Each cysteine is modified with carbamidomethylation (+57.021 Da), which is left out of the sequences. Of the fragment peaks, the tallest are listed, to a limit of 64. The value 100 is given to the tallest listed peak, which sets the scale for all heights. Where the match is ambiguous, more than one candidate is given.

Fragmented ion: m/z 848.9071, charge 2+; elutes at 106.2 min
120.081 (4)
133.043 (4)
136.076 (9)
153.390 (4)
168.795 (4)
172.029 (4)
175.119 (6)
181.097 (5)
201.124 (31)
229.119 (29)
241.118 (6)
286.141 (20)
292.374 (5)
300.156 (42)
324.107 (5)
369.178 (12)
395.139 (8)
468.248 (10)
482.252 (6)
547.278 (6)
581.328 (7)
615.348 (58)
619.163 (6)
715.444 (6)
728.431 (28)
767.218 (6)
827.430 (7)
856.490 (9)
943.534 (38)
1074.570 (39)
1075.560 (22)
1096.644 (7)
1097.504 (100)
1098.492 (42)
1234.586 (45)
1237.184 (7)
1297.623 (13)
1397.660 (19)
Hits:
1. DLAYCMSQLPLTER [0.99]
Elemental formula: C72H117N19O24S2 | Monoisotopic mass: 1695.7960 Da | Mass error: +2.1 ppm | Intensity explained: 54% | Cleavages seen: 9 of 13 | Protein: Condensin complex subunit 1 (Ncapd2, Q8K2Z4) | Position in protein: 1215-1228 | Species: Mus musculus | Measured neutral mass: 1695.800 Da | Order not fixed by the main ion series: D1-L2, P10-E13
What each peak is: 175.12: y1 +R; 615.35: y5; 728.43: y6 +L; 856.49: y7 +Q; 943.53: y8 +S; 1074.57: y9 +M; 1234.59: y10 +C; 1397.66: y11 +Y; 229.12: b2 +DL; 300.16: b3 +A; 201.12: a2; 395.14: int(AYC); 133.04: immonium C(cam); 136.08: immonium Y

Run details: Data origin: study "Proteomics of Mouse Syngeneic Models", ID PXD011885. The sample is from Mus musculus. Digestion: trypsin. Note that the data were acquired on Q Exactive with HCD fragmentation.